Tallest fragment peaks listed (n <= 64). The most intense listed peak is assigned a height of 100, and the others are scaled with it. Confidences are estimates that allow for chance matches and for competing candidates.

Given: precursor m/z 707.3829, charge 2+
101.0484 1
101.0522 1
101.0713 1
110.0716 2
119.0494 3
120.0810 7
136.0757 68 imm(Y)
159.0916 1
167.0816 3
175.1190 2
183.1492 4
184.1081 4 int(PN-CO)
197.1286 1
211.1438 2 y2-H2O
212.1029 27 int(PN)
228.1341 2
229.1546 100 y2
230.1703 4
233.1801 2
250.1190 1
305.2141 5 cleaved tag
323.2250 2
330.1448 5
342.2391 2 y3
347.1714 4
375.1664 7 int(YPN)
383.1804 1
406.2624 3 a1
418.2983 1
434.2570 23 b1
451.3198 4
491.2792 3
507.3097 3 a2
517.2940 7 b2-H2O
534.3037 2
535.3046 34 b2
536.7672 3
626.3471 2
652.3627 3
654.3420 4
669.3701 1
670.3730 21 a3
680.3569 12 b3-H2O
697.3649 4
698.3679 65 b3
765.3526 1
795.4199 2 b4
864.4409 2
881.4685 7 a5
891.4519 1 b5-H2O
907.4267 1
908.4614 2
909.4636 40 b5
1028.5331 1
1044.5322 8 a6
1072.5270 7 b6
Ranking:
1. [+304.2071]-ETYPNYLPL (prob. 99%)
Calculated monoisotopic mass: 1412.7512 Da; Matched intensity: 85%; Protein: Tripeptidyl-peptidase 2 (TPP2, P29144); Position in protein: 1047-1055; Organism: Homo sapiens; Specificity: one end was not made by the enzyme; Residues whose order the peaks leave open: P8-L9

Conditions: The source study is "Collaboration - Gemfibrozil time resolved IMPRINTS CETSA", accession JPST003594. Sample species: Homo sapiens. Cleaved with trypsin. Acquired on Q Exactive with HCD.